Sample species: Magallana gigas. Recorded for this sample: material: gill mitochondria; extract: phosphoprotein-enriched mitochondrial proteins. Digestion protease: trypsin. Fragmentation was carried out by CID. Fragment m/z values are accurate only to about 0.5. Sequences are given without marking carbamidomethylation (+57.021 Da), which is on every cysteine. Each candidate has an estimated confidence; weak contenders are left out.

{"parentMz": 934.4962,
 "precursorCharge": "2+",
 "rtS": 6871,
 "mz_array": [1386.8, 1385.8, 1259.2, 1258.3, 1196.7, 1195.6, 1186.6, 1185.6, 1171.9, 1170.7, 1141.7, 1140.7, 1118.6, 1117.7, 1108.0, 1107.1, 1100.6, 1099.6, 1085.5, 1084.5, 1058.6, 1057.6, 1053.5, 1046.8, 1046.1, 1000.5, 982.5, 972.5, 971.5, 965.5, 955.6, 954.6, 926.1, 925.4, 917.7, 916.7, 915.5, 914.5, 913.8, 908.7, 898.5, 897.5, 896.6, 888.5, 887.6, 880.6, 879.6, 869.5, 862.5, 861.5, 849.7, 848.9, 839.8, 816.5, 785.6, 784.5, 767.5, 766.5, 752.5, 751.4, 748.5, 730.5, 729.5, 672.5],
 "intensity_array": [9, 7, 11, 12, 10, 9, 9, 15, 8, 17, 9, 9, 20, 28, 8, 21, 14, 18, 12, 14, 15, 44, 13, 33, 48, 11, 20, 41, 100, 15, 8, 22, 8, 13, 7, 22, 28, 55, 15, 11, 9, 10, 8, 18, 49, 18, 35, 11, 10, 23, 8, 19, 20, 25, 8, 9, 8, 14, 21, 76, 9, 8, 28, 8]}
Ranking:
- NIAAISLTIGYPTAASAPH, probable
Monoisotopic mass: 1866.9840 Da | Error: -3.3 ppm | Bonds covered: 7 of 18 | Observed mass: 1866.978 Da
Peaks accounted for:
971.5: y10
751.4: y8
914.5: y9
972.5: y10 13C
879.6: b9-H2O
1117.7: b11
915.5: y9 13C
954.6: b10
752.5: y8 13C
1118.6: b11 13C
1099.6: b11-H2O
1185.6: y12
1084.5: y11
766.5: b8-H2O
1085.5: y11 13C
897.5: b9
1196.7: b12-H2O
1386.8: b14
1186.6: y12 13C
784.5: b8
955.6: b10 13C
896.6: y9-H2O
1385.8: y14